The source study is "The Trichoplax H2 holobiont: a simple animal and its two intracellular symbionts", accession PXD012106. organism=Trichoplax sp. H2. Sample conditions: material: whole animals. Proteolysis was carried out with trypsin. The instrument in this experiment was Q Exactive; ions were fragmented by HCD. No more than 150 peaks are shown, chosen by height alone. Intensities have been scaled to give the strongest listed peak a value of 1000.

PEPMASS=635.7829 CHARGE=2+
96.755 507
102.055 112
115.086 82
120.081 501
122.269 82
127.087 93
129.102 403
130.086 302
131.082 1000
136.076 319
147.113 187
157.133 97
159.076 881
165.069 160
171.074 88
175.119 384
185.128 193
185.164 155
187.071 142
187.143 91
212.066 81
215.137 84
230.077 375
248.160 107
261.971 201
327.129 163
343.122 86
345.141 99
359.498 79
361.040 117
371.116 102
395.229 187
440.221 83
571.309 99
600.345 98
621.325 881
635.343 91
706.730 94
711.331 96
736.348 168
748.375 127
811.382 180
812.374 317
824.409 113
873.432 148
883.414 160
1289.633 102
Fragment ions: 147.113 [y1 +K]; 248.160 [y2 +T]; 395.229 [y3 +F]; 621.325 [y5 +PE]; 736.348 [y6 +D]; 883.414 [y7 +F]; 159.076 [b2 +SA]; 129.102 [y1-H2O]; 130.086 [y1-NH3]; 371.116 [b4-NH3]; 131.082 [a2]; 187.071 [internal-AD]; 230.077 [internal-DN]; 102.055 [immonium E]; 120.081 [immonium F]
Suggested sequence: SADNFDPEFTK
Probability correct: 99%
Mods: none
Molecular formula: C56H79N13O21
Monoisotopic mass: 1269.5513 Da
Mass error: -0.1 ppm
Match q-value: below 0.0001
Stretches of unproven order: S1-A2, D3-N4, P7-E8